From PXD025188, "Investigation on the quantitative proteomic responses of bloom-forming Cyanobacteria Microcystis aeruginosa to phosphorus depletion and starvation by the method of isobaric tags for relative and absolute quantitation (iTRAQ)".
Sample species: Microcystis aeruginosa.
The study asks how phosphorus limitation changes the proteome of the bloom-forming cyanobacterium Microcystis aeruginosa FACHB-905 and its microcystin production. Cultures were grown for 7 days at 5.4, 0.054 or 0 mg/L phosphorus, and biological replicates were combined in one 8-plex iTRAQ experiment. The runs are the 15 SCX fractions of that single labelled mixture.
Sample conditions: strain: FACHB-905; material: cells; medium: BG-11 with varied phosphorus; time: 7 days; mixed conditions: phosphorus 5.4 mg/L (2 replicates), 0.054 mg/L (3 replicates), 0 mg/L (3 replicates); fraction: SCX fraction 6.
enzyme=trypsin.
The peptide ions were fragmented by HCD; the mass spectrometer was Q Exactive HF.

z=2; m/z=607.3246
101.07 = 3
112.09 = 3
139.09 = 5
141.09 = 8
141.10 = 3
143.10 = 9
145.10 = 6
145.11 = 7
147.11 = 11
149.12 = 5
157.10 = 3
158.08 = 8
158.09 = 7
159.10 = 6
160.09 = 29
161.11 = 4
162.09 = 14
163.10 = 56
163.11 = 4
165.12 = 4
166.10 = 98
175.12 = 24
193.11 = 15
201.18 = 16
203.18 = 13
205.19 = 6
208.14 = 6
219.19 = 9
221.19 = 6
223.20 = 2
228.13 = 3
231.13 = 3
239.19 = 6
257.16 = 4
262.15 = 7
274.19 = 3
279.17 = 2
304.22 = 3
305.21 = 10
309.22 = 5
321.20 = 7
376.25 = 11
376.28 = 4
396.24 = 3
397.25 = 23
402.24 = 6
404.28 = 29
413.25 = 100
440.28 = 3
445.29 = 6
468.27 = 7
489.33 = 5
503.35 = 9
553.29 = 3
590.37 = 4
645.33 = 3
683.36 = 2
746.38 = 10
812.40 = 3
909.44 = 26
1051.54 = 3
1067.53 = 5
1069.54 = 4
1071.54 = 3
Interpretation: (+304.21)-YTNEQVR 90%
Monoisotopic mass: 1212.6406 Da | Precursor error: -4.9 ppm | Backbone bonds with an ion: 6 of 6 | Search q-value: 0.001 | Protein's organism: Microcystis aeruginosa
Peak assignments: 175.12 [y1], 274.19 [y2], 402.24 [y3], 645.33 [y5], 746.38 [y6], 468.27 [b1], 683.36 [b3], 812.40 [b4], 158.09 [y1-NH3], 257.16 [y2-NH3], 440.28 [a1], 101.07 [immonium Q], 112.09 [immonium R-NH3]